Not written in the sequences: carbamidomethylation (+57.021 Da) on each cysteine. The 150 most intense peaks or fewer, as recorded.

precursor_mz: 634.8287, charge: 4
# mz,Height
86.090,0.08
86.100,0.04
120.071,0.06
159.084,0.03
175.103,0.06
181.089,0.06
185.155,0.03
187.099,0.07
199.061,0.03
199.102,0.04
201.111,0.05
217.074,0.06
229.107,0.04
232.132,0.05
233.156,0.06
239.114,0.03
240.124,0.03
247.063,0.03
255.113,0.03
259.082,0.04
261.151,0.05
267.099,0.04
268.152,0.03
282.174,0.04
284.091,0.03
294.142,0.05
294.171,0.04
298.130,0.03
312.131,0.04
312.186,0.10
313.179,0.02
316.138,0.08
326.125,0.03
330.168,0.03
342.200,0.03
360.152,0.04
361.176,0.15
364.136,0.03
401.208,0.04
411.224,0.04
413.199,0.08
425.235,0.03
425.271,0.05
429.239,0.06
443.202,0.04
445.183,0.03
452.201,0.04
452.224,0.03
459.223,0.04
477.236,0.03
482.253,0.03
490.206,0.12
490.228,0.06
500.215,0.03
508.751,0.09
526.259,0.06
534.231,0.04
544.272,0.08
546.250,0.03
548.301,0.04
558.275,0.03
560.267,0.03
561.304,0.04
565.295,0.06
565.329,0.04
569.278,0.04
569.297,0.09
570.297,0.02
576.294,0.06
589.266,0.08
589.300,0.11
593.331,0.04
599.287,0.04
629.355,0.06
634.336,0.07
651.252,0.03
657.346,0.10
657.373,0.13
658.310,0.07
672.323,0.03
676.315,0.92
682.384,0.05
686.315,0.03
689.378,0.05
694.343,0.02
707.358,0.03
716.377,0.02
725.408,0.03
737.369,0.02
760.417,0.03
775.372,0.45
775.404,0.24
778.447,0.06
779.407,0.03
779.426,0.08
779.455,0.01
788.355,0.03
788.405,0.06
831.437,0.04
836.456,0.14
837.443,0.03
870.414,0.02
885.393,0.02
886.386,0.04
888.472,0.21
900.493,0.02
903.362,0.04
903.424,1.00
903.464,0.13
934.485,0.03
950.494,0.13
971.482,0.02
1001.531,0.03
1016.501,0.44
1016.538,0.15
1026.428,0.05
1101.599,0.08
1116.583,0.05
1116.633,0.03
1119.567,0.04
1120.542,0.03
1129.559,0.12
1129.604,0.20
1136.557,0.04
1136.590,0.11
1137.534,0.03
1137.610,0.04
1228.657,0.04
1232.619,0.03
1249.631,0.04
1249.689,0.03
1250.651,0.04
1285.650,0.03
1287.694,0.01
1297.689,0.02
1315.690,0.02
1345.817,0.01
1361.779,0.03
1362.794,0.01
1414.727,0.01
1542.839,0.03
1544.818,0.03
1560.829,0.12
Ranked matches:
- LFSEVIESAPTILWNGPLGVHEK: 0.45
- LFSEVIESAPTIIWNGPLGVHEK: 0.45
Measured neutral mass: 2535.286 Da
Labelled peaks (top candidate):
mz,ion
459.223,b(4)-H2O
477.236,b(4)
548.301,a(5)
558.275,b(5)-H2O
560.267,y(10)-NH3++
569.297,y(5)
570.297,y(5) iso1
576.294,b(5)
682.384,y(6)
689.378,b(6)
779.426,y(7)
836.456,y(8)
950.494,y(9)
1119.567,y(10)-NH3
1129.604,y(21)-H2O++
1136.590,y(10)
1232.619,y(11)-NH3
1249.631,y(11)
1542.839,y(14)-H2O
1560.829,y(14)
Further peaks fit a co-eluting peptide: RVNSSLMDLLVSVEEGR [z=3] - y(3) 361.176, y(6) 676.315, y(8) 888.472, b(8) 903.424, b(9) 1016.501, y(10) 1116.583, b(11) 1228.657, b(12) 1315.690

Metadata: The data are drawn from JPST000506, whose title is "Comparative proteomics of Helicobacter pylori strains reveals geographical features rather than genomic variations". Experimental condition: organism: Helicobacter pylori. The digest was prepared with trypsin.